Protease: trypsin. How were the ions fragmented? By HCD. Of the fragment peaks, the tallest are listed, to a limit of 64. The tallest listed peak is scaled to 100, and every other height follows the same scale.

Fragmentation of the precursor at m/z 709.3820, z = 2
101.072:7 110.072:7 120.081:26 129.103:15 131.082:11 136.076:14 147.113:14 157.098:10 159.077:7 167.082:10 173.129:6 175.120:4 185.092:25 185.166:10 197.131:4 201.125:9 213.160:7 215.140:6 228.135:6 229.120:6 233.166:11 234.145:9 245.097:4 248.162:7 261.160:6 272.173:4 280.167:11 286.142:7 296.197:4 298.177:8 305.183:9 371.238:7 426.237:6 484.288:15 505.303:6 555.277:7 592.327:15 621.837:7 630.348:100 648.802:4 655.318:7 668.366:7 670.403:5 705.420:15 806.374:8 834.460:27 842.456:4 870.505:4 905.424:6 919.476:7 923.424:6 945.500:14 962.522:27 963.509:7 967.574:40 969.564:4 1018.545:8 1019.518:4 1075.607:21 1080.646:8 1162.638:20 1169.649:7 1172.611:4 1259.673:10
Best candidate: SAPSLQELSSLASK
Assignment confidence: 99%
Modified residues: none; Monoisotopic mass: 1416.7460 Da; Share of listed intensity explained: 59%; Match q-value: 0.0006; Observed mass: 1416.749 Da; Specificity: one end was not made by the enzyme; Order not shown by the fragments: S1-A2, S10-L11
Marked peaks: 101.072 Imm-Q, 129.103 y1-H2O, 131.082 a2, 147.113 y1, 157.098 int(PS-CO), 159.077 b2, 167.082 int(PS-H2O), 173.129 int(SL-CO), 185.092 int(PS), 201.125 int(SL), 228.135 a3, 234.145 y2, 280.167 int(PSL-H2O), 298.177 int(PSL), 305.183 y3, 426.237 int(PSLQ), 505.303 y5, 555.277 int(PSLQE), 592.327 y6, 621.837 y12-NH3++, 630.348 y12++, 668.366 int(PSLQEL), 705.420 y7, 834.460 y8, 945.500 y9-NH3, 962.522 y9, 1075.607 y10, 1162.638 y11